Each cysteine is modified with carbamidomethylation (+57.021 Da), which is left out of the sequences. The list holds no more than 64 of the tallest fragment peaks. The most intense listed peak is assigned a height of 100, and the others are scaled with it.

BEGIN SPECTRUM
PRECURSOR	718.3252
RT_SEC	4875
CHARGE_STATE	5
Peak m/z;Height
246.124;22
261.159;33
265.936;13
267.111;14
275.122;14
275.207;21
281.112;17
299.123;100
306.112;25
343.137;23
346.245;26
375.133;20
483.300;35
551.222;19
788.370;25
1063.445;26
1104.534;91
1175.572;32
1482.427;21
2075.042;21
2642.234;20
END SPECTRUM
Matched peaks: 275.207 -> y2 +KK | 346.245 -> y3 +A | 483.300 -> y4 +H | 1104.534 -> y9 | 1175.572 -> y10 +A | 306.112 -> b3 +SMS | 375.133 -> b4-H2O | 261.159 -> int(LF) | 267.111 -> int(EH)
Putative peptide: SMSSWCYTHSLDGAGLFLFDHAAEEYEHAKK, uncertain

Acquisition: The sample: organism: Helicobacter pylori. Peptides were generated by digestion with trypsin.